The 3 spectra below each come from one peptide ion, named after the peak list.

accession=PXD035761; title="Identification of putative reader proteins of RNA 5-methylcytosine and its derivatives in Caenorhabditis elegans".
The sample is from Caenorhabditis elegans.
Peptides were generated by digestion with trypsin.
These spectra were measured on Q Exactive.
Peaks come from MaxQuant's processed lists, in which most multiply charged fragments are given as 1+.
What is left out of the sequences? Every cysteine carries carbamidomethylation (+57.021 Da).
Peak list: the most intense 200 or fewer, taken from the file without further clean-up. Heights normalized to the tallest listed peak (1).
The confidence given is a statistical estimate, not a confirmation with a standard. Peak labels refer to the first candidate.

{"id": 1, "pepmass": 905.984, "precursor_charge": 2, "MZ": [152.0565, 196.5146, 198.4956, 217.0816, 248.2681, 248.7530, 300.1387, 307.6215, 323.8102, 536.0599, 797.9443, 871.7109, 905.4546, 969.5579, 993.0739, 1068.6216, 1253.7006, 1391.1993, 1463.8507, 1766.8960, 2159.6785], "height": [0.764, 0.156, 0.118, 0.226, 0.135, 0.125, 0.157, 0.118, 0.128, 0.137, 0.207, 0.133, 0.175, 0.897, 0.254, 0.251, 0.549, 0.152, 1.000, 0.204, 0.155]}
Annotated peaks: 969.5579 = y9, 1068.6216 = y10, 1253.7006 = y12, 1463.8507 = y14, 797.9443 = y15^2, 217.0816 = b2
Proposed sequence: SEMPLGQVPVLEIDGVK
ID confidence: good
Mods: none | Formula: C80H135N19O26S | Share of listed intensity explained: 52% | Protein: Probable glutathione S-transferase gst-36 (gst-36, Q09607) | Stretches of unproven order: S1-E2, P4-L5, G6-Q7, P9-K17

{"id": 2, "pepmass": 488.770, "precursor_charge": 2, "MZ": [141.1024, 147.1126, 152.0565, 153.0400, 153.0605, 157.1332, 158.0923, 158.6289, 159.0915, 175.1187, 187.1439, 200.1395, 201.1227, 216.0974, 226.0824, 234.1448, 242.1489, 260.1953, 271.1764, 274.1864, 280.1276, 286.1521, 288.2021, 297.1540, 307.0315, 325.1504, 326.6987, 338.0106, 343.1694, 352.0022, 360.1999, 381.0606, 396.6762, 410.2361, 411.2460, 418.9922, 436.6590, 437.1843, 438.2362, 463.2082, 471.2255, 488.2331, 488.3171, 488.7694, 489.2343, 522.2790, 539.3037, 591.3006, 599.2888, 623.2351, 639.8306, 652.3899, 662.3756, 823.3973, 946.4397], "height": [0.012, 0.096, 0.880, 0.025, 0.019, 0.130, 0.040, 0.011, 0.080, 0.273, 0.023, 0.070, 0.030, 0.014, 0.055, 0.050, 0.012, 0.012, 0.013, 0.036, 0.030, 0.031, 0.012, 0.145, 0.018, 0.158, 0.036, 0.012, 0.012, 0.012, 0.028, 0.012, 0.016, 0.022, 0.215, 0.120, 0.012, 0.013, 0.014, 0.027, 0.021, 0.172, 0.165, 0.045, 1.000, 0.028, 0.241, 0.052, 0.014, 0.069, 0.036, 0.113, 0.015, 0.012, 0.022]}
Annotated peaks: 175.1187 = y1, 274.1864 = y2, 411.2460 = y3, 539.3037 = y4, 652.3899 = y5, 326.6987 = y5^2, 226.0824 = b2, 325.1504 = b3, 438.2362 = b4, 158.0923 = y1-NH3, 522.2790 = y4-NH3, 297.1540 = a3, 410.2361 = a4, 488.7694 = parent^2
Proposed sequence: (pyro)-QNVLQHVR
ID confidence: firm
Mods: cyclisation to pyroglutamate on the N-terminus | Formula: C42H69N15O12 | Share of listed intensity explained: 29% | Protein: SOSS complex subunit A homolog (ints-3, W6RQY9) | Stretches of unproven order: Q1-N2

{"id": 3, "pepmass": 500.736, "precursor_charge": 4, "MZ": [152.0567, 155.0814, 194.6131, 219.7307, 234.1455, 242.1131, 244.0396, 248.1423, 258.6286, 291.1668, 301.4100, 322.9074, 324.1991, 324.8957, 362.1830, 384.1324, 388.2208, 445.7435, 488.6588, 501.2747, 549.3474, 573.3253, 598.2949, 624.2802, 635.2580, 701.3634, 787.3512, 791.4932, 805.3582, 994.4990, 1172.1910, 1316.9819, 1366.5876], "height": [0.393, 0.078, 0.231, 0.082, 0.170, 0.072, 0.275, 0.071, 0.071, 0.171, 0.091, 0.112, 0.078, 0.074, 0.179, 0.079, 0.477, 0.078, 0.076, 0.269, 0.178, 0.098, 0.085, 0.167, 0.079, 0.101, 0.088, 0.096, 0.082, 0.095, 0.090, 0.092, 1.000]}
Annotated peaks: 234.1455 = y2, 291.1668 = y3, 388.2208 = y4, 194.6131 = y4^2, 598.2949 = y11^2, 805.3582 = b6, 362.1830 = b3-H2O, 624.2802 = b5-H2O, 787.3512 = b6-H2O, 1366.5876 = b11-H2O, 155.0814 = int. PG, 242.1131 = int. PGS, 384.1324 = int. HMD
Proposed sequence: EIHFDYPVHMDVEPGSK
ID confidence: good
Mods: none | Formula: C90H130N22O28S | Share of listed intensity explained: 54% | Protein: Protein BCCIP homolog (ZK1127.4, Q23402) | Stretches of unproven order: E1-Y6, P7-E13, S16-K17